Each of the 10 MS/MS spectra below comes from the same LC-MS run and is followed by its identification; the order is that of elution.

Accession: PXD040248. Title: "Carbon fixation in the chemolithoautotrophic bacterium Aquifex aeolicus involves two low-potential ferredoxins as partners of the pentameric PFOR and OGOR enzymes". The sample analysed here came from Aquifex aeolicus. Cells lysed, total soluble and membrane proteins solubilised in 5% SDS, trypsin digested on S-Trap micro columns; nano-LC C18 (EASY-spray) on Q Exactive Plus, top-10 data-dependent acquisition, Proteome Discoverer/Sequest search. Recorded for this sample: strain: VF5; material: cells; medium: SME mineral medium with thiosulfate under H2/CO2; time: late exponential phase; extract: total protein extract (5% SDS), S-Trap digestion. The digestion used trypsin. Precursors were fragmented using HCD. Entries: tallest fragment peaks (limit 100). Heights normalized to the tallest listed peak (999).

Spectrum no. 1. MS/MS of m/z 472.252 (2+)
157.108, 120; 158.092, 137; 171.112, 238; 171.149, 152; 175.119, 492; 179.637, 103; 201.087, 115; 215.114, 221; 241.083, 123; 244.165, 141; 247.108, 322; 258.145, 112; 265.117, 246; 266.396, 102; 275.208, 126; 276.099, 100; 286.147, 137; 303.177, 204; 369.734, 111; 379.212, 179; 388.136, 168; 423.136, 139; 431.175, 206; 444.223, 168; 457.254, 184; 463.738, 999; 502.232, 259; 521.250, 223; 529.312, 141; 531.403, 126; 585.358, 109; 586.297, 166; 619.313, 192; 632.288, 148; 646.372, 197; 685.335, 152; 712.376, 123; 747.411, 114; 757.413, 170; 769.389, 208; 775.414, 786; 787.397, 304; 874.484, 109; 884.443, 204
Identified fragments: 175.12 [y1 +R]; 529.31 [y5]; 787.40 [y7 +EE]; 286.15 [b2 +RE]; 502.23 [b4 +ES]; 712.38 [b6 +PI]; 769.39 [b7 +G]; 157.11 [y1-H2O]; 158.09 [y1-NH3]; 215.11 [y2-NH3]; 463.74 [precursor-NH3^2+]
Sequence: REESPIGR - 99%
Bonds covered: 6 of 7; Protein's organism: Aquifex aeolicus; Neutral mass: 942.489 Da; Stretches of unproven order: P5-I6

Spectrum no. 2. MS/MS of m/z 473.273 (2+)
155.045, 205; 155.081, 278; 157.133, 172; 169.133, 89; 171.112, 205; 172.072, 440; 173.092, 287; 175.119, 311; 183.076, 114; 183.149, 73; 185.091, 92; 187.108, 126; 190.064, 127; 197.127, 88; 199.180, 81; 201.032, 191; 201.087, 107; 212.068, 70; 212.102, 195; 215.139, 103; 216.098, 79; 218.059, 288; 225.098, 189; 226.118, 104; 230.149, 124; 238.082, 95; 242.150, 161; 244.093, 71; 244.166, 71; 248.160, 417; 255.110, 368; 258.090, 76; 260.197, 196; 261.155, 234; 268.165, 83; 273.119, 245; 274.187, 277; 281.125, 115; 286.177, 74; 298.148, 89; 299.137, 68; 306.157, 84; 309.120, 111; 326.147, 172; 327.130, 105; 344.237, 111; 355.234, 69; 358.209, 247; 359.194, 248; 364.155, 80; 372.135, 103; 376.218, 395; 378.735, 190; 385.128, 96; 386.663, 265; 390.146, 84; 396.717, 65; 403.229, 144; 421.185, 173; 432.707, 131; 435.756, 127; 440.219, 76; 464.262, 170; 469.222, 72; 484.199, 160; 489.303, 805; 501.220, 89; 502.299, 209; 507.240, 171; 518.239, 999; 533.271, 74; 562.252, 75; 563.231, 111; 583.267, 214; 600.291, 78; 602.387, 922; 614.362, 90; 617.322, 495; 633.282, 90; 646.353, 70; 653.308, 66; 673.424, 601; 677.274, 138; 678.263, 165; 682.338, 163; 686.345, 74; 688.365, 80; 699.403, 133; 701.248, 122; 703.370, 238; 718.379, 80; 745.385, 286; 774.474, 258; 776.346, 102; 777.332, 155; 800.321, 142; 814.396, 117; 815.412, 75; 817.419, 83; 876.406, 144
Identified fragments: 248.16 [y2 +TK]; 376.22 [y3 +Q]; 489.30 [y4 +I]; 602.39 [y5 +I]; 673.42 [y6 +A]; 774.47 [y7 +T]; 172.07 [b2 +GN]; 273.12 [b3 +T]; 230.15 [y2-H2O]; 358.21 [y3-H2O]; 359.19 [y3-NH3]; 378.74 [y7-H2O^2+]; 435.76 [y8-H2O^2+]; 155.05 [b2-NH3]; 255.11 [b3-H2O]; 326.15 [b4-H2O]; 327.13 [b4-NH3]; 464.26 [precursor-H2O^2+]; 268.17 [internal TAI-H2O]; 286.18 [internal TAI]; 355.23 [internal IIQ]
Sequence: GNTAIIQTK - 99%
Bonds covered: 6 of 8; Protein's organism: Aquifex aeolicus; Neutral mass: 944.531 Da; Stretches of unproven order: G1-N2, T8-K9

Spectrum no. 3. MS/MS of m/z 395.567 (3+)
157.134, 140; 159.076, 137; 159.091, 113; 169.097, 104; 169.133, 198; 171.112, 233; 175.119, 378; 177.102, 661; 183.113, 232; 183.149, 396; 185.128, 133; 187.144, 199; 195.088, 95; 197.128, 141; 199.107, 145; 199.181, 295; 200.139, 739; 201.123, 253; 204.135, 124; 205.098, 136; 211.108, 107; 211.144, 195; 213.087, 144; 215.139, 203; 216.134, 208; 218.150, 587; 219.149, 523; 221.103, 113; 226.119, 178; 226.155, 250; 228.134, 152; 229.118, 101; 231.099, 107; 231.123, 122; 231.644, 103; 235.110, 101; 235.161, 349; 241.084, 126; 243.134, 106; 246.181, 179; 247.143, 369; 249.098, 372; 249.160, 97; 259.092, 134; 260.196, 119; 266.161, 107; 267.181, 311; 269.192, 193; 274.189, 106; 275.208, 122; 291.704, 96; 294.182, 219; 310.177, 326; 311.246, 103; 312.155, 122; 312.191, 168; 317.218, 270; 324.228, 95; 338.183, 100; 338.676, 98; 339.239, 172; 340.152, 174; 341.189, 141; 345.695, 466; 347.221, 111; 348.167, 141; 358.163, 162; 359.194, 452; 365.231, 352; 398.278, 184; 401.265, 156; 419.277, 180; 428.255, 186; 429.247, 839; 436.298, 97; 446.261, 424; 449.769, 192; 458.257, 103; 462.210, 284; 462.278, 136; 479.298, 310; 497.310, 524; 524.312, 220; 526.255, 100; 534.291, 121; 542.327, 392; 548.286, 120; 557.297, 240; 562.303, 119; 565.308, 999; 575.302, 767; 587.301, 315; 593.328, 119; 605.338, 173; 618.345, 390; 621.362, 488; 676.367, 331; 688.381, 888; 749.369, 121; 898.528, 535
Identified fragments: 218.15 [y2 +AK]; 317.22 [y3 +V]; 446.26 [y4 +E]; 575.30 [y5 +E]; 688.38 [y6 +L]; 898.53 [y8 +PI]; 449.77 [y8^2+]; 159.08 [b2 +AS]; 497.31 [b5 +KPI]; 249.16 [b5^2+]; 200.14 [y2-H2O]; 201.12 [y2-NH3]; 428.26 [y4-H2O]; 557.30 [y5-H2O]; 479.30 [b5-H2O]; 324.23 [internal PIL]; 339.24 [internal KPI]; 340.15 [internal EEV-H2O]; 358.16 [internal EEV]
Sequence: ASKPILEEVAK - 99%
Bonds covered: 7 of 10; Protein's organism: Aquifex aeolicus; Neutral mass: 1183.679 Da; Stretches of unproven order: A1-S2, P4-I5, A10-K11

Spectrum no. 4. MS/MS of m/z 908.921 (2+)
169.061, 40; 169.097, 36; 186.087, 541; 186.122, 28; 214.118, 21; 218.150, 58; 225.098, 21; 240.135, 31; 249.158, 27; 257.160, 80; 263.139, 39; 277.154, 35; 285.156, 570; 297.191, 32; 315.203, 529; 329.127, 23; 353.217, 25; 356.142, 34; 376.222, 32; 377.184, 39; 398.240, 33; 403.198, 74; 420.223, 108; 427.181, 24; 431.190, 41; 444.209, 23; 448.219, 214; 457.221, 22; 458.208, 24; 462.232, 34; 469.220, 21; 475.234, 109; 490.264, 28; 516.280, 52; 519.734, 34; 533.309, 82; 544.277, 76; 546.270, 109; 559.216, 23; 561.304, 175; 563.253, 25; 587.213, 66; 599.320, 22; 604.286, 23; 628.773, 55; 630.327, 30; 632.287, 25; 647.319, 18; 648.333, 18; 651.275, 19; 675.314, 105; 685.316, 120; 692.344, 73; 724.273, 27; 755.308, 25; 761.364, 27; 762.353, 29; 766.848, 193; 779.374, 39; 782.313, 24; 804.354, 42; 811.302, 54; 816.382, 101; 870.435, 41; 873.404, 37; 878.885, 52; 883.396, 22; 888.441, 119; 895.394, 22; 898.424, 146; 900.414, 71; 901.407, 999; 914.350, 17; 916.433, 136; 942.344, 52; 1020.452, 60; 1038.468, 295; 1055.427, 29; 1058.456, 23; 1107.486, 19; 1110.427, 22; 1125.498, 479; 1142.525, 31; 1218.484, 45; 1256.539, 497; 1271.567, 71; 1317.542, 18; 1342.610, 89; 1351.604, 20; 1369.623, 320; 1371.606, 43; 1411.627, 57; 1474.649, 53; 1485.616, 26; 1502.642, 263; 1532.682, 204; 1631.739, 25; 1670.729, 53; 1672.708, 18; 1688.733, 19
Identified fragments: 218.15 [y2 +AK]; 315.20 [y3 +P]; 475.23 [y4 +C(cam)]; 546.27 [y5 +A]; 675.31 [y6 +E]; 804.35 [y7 +E]; 901.41 [y8 +P]; 1038.47 [y9 +H]; 519.73 [y9^2+]; 1125.50 [y10 +S]; 563.25 [y10^2+]; 1256.54 [y11 +M]; 628.77 [y11^2+]; 1369.62 [y12 +L]; 685.32 [y12^2+]; 1532.68 [y13 +Y]; 766.85 [y13^2+]; 816.38 [y14^2+ +V]; 873.40 [y15^2+ +N]; 186.09 [b2 +AN]; 285.16 [b3 +V]; 448.22 [b4 +Y]; 561.30 [b5 +L]; 692.34 [b6 +M]; 779.37 [b7 +S]; 916.43 [b8 +H]; 1142.53 [b10 +PE]; 1271.57 [b11 +E]; 1342.61 [b12 +A]; 1502.64 [b13 +C(cam)]; 1670.73 [b15 +PA]; 297.19 [y3-H2O]; 457.22 [y4-H2O]; 458.21 [y4-NH3]; 883.40 [y8-H2O]; 1020.45 [y9-H2O]; 1107.49 [y10-H2O]; 1351.60 [y12-H2O]; 169.06 [b2-NH3]; 431.19 [b4-NH3]; 544.28 [b5-NH3]; 761.36 [b7-H2O]; 762.35 [b7-NH3]; 898.42 [b8-H2O]; 1485.62 [b13-NH3]; 257.16 [a3]; 420.22 [a4]; 533.31 [a5]; 888.44 [a8]; 1474.65 [a13]; 900.41 [precursor-NH3^2+]; 169.10 [internal PA]; 186.12 [internal NV-CO]; 214.12 [internal NV]; 225.10 [internal SH]; 249.16 [internal YL-CO]; 263.14 [internal VY]; 277.15 [internal YL]; 329.13 [internal AC(cam)P]; 376.22 [internal VYL]; 377.18 [internal NVY]; 427.18 [internal PEEA]; 469.22 [internal LMSH]; 490.26 [internal NVYL]; 587.21 [internal PEEAC(cam)]
Sequence: ANVYLMSHPEEAC(cam)PAK - 99%
Bonds covered: 15 of 15; Protein's organism: Aquifex aeolicus; Neutral mass: 1815.827 Da; Stretches of unproven order: none

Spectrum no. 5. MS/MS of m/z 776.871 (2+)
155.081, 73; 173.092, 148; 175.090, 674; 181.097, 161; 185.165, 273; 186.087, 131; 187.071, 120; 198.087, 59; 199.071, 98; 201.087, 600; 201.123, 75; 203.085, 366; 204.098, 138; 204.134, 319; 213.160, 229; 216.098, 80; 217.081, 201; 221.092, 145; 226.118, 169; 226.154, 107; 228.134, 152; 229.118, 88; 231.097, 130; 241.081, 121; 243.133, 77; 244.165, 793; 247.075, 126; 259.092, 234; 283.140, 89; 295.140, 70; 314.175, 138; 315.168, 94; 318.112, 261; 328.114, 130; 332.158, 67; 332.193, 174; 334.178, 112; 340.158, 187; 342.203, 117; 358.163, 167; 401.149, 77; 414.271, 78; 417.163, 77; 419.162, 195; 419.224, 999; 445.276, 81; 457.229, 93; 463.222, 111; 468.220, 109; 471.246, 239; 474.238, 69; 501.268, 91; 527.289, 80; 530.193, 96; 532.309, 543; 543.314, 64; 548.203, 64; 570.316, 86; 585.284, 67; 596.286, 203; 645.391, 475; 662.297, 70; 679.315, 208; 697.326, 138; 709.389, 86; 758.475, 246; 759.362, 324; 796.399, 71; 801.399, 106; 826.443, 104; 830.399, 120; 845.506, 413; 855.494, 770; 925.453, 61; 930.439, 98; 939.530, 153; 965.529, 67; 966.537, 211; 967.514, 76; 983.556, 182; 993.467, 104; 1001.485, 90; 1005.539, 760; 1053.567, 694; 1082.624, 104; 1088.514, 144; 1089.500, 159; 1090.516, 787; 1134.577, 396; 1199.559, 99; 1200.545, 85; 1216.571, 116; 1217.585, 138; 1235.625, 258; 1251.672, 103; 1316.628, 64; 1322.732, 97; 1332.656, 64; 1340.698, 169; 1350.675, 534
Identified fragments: 204.13 [y2 +GK]; 332.19 [y3 +Q]; 419.22 [y4 +S]; 532.31 [y5 +L]; 645.39 [y6 +L]; 758.48 [y7 +L]; 845.51 [y8 +S]; 1005.54 [y9 +C(cam)]; 1134.58 [y10 +E]; 1235.63 [y11 +T]; 1350.68 [y12 +D]; 203.09 [b2 +AM]; 318.11 [b3 +D]; 419.16 [b4 +T]; 548.20 [b5 +E]; 315.17 [y3-NH3]; 1332.66 [y12-H2O]; 401.15 [b4-H2O]; 530.19 [b5-H2O]; 175.09 [a2]; 474.24 [internal C(cam)SLL]
Sequence: AMDTEC(cam)SLLLSQGK - 99%
Bonds covered: 11 of 13; Protein's organism: Aquifex aeolicus; Neutral mass: 1551.727 Da; Stretches of unproven order: A1-M2, G13-K14
Probably co-isolated: EAIPQGGGAQTVQSAEEEEGIPK (3+, m/z 775.71): 201.09 [b2]; 244.17 [y2]; 414.27 [y4]; 543.31 [y5]; 801.40 [y7]; 930.44 [y8]; 1001.49 [y9]; 1088.51 [y10]; 1216.57 [y11]

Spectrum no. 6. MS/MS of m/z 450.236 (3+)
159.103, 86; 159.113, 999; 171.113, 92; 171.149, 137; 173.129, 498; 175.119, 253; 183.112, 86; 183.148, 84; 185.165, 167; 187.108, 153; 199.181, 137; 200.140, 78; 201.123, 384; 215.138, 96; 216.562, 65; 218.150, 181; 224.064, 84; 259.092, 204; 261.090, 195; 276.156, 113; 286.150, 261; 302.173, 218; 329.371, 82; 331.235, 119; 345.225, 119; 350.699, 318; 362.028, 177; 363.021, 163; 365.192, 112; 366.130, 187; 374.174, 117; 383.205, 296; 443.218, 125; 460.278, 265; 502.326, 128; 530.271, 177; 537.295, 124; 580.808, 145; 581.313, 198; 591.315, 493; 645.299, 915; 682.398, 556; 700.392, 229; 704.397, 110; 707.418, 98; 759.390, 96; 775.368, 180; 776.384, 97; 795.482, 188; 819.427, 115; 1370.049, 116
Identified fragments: 218.15 [y2 +AK]; 331.24 [y3 +L]; 460.28 [y4 +E]; 591.32 [y5 +M]; 704.40 [y6 +I]; 819.43 [y7 +D]; 286.15 [b2 +RE]; 383.21 [b3 +P]; 530.27 [b4 +F]; 645.30 [b5 +D]; 200.14 [y2-H2O]; 201.12 [y2-NH3]; 365.19 [b3-H2O]; 374.17 [internal IME]
Sequence: REPFDIMELAK - 99%
Bonds covered: 8 of 10; Protein's organism: Aquifex aeolicus; Neutral mass: 1347.686 Da; Stretches of unproven order: R1-E2, A10-K11

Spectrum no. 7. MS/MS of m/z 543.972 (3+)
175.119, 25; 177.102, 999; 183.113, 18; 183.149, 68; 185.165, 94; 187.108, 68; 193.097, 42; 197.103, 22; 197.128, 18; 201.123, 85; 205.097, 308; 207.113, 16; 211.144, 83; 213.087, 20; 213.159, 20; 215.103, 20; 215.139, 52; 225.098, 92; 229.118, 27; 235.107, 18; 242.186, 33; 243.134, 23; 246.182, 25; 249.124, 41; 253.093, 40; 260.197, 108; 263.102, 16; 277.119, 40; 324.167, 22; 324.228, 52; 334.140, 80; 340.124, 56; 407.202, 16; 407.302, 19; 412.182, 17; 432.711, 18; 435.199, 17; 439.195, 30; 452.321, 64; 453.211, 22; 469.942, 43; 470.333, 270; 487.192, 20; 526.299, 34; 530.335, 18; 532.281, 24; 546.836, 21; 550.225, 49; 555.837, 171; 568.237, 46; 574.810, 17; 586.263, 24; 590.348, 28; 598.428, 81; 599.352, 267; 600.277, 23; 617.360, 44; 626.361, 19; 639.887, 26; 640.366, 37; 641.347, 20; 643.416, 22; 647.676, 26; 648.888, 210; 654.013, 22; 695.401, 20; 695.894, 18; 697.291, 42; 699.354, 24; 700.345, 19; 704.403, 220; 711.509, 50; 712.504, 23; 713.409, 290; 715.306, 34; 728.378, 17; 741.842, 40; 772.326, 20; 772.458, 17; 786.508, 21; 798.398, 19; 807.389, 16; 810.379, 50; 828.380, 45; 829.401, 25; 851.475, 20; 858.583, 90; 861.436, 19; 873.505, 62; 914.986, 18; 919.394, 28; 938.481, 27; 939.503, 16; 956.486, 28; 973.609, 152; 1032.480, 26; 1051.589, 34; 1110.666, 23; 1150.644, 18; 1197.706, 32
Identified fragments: 260.20 [y2 +LK]; 470.33 [y4 +PL]; 598.43 [y5 +K]; 711.51 [y6 +L]; 858.58 [y7 +F]; 973.61 [y8 +D]; 1110.67 [y9 +H]; 555.84 [y9^2+]; 1197.71 [y10 +S]; 599.35 [y10^2+]; 648.89 [y11^2+ +V]; 713.41 [y12^2+ +E]; 205.10 [b2 +GF]; 334.14 [b3 +E]; 772.33 [b7]; 919.39 [b8 +F]; 1032.48 [b9 +L]; 242.19 [y2-H2O]; 452.32 [y4-H2O]; 546.84 [y9-H2O^2+]; 590.35 [y10-H2O^2+]; 639.89 [y11-H2O^2+]; 704.40 [y12-H2O^2+]; 177.10 [a2]; 183.15 [internal PL-CO]; 187.11 [internal VS]; 197.10 [internal SH-CO]; 201.12 [internal EV-CO]; 211.14 [internal PL]; 225.10 [internal SH]; 229.12 [internal EV]; 235.11 [internal DF-CO]; 249.12 [internal FE-CO]; 253.09 [internal HD]; 263.10 [internal DF]; 277.12 [internal FE]; 324.17 [internal VSH]; 324.23 [internal PLL]; 340.12 [internal SHD]; 439.20 [internal VSHD]; 453.21 [internal EVSH]; 487.19 [internal SHDF]
Sequence: GFEVSHDFLKPLLK - 99%
Bonds covered: 10 of 13; Protein's organism: Aquifex aeolicus; Neutral mass: 1628.894 Da; Stretches of unproven order: G1-F2, P11-L12, L13-K14

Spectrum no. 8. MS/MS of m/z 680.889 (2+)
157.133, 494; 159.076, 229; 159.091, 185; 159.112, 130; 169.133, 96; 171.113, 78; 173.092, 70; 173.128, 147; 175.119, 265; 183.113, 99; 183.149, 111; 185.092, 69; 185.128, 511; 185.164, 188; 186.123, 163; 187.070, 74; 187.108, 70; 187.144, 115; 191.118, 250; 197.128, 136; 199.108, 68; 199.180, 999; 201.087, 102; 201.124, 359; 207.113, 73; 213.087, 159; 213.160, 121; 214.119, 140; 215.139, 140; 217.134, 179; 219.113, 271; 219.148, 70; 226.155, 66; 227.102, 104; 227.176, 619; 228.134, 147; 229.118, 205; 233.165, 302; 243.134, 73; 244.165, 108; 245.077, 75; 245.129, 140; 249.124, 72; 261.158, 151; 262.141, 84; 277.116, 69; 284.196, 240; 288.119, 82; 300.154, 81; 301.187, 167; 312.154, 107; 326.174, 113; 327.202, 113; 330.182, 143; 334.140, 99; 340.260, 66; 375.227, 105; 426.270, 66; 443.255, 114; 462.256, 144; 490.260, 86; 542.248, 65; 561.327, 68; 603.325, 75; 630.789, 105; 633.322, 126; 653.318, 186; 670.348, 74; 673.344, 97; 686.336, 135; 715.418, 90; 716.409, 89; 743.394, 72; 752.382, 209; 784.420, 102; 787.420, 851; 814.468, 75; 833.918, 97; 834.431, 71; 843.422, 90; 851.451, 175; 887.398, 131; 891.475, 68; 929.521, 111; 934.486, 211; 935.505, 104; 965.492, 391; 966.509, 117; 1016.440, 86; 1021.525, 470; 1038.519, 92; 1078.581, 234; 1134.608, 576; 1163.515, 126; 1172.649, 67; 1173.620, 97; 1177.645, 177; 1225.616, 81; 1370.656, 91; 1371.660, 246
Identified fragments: 375.23 [y3 +EVK]; 462.26 [y4 +S]; 561.33 [y5 +V]; 787.42 [y7 +PE]; 934.49 [y8 +F]; 1021.53 [y9 +S]; 1134.61 [y10 +L]; 227.18 [b2 +II]; 340.26 [b3 +L]; 673.34 [y6-NH3]; 199.18 [a2]; 326.17 [internal PEV]; 542.25 [internal PEVSE]
Sequence: IILSFPEVSEVK - 99%
Bonds covered: 7 of 11; Protein's organism: Aquifex aeolicus; Neutral mass: 1359.763 Da; Stretches of unproven order: P6-E7, E10-K12

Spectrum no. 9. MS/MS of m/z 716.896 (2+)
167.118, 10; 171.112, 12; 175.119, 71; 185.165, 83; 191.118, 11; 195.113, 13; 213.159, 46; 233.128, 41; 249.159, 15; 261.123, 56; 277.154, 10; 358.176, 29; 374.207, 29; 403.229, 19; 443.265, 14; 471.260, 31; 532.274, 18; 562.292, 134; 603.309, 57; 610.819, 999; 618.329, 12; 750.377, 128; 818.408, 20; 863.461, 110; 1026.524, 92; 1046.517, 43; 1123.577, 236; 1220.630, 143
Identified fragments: 175.12 [y1 +R]; 403.23 [y3 +LD]; 532.27 [y4 +E]; 603.31 [y5 +A]; 750.38 [y6 +F]; 863.46 [y7 +L]; 1026.52 [y8 +Y]; 1123.58 [y9 +P]; 562.29 [y9^2+]; 1220.63 [y10 +P]; 610.82 [y10^2+]; 213.16 [b2 +VL]; 185.17 [a2]; 167.12 [internal PP-CO]; 195.11 [internal PP]; 233.13 [internal PY-CO]; 249.16 [internal YL-CO]; 261.12 [internal PY]; 277.15 [internal YL]; 358.18 [internal PPY]; 374.21 [internal PYL]; 471.26 [internal LPPY]; 618.33 [internal PPYLF]
Sequence: VLPPYLFAELDR - 99%
Bonds covered: 9 of 11; Protein's organism: Aquifex aeolicus; Neutral mass: 1431.777 Da; Stretches of unproven order: V1-L2, L10-D11

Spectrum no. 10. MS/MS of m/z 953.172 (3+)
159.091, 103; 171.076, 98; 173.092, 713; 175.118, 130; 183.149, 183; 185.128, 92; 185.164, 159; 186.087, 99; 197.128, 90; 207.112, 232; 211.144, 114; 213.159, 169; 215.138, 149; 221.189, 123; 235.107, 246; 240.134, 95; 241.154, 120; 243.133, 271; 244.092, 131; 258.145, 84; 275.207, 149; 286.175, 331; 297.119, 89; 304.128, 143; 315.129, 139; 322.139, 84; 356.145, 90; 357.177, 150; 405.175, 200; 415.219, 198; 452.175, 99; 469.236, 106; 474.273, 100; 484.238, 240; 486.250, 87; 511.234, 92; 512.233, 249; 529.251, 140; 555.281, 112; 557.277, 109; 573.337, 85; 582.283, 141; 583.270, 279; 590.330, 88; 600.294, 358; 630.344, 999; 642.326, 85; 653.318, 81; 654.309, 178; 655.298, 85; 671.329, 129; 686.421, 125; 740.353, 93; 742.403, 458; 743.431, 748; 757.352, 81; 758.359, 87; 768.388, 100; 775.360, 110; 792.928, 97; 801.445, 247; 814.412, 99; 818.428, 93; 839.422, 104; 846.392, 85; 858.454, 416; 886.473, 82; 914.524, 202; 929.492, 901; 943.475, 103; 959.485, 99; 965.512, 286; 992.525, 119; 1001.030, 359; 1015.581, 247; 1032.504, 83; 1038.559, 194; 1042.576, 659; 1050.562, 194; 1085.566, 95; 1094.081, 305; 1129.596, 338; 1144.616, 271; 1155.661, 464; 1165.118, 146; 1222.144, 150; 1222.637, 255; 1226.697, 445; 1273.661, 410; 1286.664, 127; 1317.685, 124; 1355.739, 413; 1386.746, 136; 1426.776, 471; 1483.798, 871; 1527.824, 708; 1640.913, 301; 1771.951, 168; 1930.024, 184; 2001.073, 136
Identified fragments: 275.21 [y2 +KK]; 630.34 [y5 +PEE]; 743.43 [y6 +L]; 858.45 [y7 +D]; 929.49 [y8 +A]; 1042.58 [y9 +I]; 1155.66 [y10 +L]; 1226.70 [y11 +A]; 1355.74 [y12 +E]; 1426.78 [y13 +A]; 1527.82 [y14 +T]; 1640.91 [y15 +L]; 1771.95 [y16 +M]; 886.47 [y16^2+]; 1930.02 [y18 +GT]; 965.51 [y18^2+]; 2001.07 [y19 +A]; 1001.03 [y19^2+]; 1050.56 [y20^2+ +V]; 1094.08 [y21^2+ +S]; 1129.60 [y22^2+ +A]; 1165.12 [y23^2+ +A]; 1222.14 [y24^2+ +N]; 1286.66 [y25^2+ +E]; 173.09 [b2 +TA]; 286.18 [b3 +I]; 415.22 [b4 +E]; 600.29 [b6 +NA]; 671.33 [b7 +A]; 758.36 [b8 +S]; 258.15 [y4-H2O^2+]; 992.53 [y19-NH3^2+]; 1085.57 [y21-NH3^2+]; 512.23 [b5-NH3]; 582.28 [b6-H2O]; 583.27 [b6-NH3]; 653.32 [b7-H2O]; 654.31 [b7-NH3]; 740.35 [b8-H2O]; 839.42 [b9-H2O]; 183.15 [internal LP-CO]; 185.13 [internal AI]; 186.09 [internal NA]; 197.13 [internal LT-H2O]; 211.14 [internal LP]; 215.14 [internal LT]; 243.13 [internal IE]; 244.09 [internal EN]; 297.12 [internal ENA-H2O]; 315.13 [internal ENA]; 356.15 [internal PEE]; 357.18 [internal IEN]; 484.24 [internal PEEK]; 1222.64 [y24^2+ isotope]
Sequence: TAIENAASVAGTMLTAEALIADLPEEKK - 90%
Bonds covered: 22 of 27; Protein's organism: Aquifex aeolicus; Neutral mass: 2856.494 Da; Stretches of unproven order: T1-A2, G11-T12, P24-E26